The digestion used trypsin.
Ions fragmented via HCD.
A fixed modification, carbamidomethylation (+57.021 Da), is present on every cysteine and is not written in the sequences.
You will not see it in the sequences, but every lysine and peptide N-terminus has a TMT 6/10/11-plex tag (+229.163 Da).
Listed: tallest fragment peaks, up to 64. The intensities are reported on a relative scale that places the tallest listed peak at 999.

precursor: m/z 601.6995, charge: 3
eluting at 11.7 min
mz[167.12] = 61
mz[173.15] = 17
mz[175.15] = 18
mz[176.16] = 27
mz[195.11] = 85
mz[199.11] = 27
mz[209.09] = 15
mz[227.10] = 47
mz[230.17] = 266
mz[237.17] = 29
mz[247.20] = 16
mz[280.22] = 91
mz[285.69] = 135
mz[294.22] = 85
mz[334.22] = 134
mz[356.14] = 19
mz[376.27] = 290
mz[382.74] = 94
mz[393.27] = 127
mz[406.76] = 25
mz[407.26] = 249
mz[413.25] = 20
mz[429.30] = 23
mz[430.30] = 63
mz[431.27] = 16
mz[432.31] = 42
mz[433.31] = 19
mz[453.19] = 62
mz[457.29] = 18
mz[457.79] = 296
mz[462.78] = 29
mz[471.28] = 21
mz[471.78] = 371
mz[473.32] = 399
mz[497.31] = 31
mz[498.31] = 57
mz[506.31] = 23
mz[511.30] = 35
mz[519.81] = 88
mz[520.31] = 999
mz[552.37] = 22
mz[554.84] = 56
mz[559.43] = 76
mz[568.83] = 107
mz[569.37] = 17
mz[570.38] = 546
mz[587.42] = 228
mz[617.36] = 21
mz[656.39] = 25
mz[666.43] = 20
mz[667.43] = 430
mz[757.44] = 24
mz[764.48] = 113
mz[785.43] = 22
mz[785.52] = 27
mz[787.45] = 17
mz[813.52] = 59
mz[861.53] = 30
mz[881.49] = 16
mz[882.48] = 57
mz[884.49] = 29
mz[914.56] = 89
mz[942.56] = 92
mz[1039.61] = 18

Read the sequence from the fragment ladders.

The precursor is at m/z 601.6995, its charge is 3+, and its neutral mass is 1802.077 Da.

Here is the y series, read from the C-terminus and starting from water plus a proton (19.018):
y1 376.27: +357.25 = K(+229.16)
y2 473.32: +97.05 = P
y3 570.38: +97.06 = P
y4 667.43: +97.05 = P
y5 764.48: +97.05 = P
y6 861.53: +97.05 = P
Intact peptide (MH+) less the final y ion: 941.55 = a gap, left open

Beginning at a proton (1.007), read the b ions from the N-terminus:
b1 587.42: +586.41 = K(+229.16) with the terminal +229.16
b3 813.52: +226.10 = tentatively E + P, order unknown
b4 942.56: +129.04 = E
b5 1039.61: +97.05 = P

Partial sequence: K(226.10 Da)EPPPPPK.

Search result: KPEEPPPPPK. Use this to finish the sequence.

PE accounts for the 226.10 gap (calc. 226.095).
Total: 1802.091 Da calculated, 1802.077 Da from the precursor.

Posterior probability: 0.99
Peak labels: 167.12 int. PP-CO, 195.11 int. PP, 199.11 int. PE-CO, 209.09 int. PE-H2O, 227.10 int. PE, 230.17 cleaved tag, 237.17 y2 2+, 285.69 y3 2+, 294.22 b1 2+, 334.22 y4 2+, 356.14 int. PEE, 376.27 y1, 382.74 y5 2+, 407.26 b3 2+, 431.27 y6 2+, 453.19 int. PEEP, 462.78 b4-H2O 2+, 471.78 b4 2+, 473.32 y2, 511.30 b5-H2O 2+, 520.31 b5 2+, 552.37 y3-H2O, 559.43 a1, 568.83 b6 2+, 570.38 y3, 587.42 b1, 617.36 b7 2+, 667.43 y4, 764.48 y5, 785.52 a3, 813.52 b3, 861.53 y6, 914.56 a4, 942.56 b4, 1039.61 b5